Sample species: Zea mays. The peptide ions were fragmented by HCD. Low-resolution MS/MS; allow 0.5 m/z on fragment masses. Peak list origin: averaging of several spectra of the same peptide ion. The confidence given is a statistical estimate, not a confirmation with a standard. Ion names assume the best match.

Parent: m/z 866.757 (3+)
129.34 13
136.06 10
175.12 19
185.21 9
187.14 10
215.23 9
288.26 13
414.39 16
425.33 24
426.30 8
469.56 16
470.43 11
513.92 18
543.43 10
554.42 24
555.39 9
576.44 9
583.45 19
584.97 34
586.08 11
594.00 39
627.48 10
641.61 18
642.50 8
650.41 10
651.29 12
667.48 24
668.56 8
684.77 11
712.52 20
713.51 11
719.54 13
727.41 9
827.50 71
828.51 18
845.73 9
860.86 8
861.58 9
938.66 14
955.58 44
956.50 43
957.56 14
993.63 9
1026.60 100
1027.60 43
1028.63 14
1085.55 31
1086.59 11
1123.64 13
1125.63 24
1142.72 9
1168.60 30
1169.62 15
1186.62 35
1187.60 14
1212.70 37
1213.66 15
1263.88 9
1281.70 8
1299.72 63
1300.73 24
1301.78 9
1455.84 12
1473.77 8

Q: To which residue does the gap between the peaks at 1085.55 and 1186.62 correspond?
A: The gap is 101.07, which matches threonine (T), residue mass 101.05.

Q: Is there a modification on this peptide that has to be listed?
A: Yes, carbamidomethylation on C17.

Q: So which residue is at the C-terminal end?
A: Arginine, symbol R.

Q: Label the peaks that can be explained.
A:
m/z 175.12: y1 +R
m/z 288.26: y2 +L
m/z 425.33: y3 +H
m/z 554.42: y4 +E
m/z 667.48: y5 +I
m/z 955.58: y7 +QC(+57.02)
m/z 1026.60: y8 +A
m/z 513.92: y8^2
m/z 1125.63: y9 +V
m/z 1212.70: y10 +S
m/z 136.06: b2^2 +NR
m/z 583.45: b5 +VNV
m/z 712.52: b6 +E
m/z 1085.55: b9 +DEE
m/z 543.43: b9^2
m/z 1186.62: b10 +T
m/z 594.00: b10^2
m/z 1473.77: b13 +LSS
m/z 1168.60: b10-18
m/z 414.39: b7^2 or y6^2
m/z 641.61: b11-18^2 or y11-18^2
m/z 827.50: y6 or b7
m/z 1281.70: b11-18 or y11-18
m/z 1299.72: y11 or b11
m/z 860.86: precursor-18^3
m/z 426.30: y3 iso1
m/z 555.39: y4 iso1
m/z 668.56: y5 iso1
m/z 713.51: b6 iso1
m/z 1027.60: y8 iso1
m/z 1086.59: b9 iso1
m/z 1187.60: b10 iso1
m/z 1213.66: y10 iso1

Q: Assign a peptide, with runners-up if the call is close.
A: NRVNVEDEETLSSVAQC(+57.02)IEHLR, confident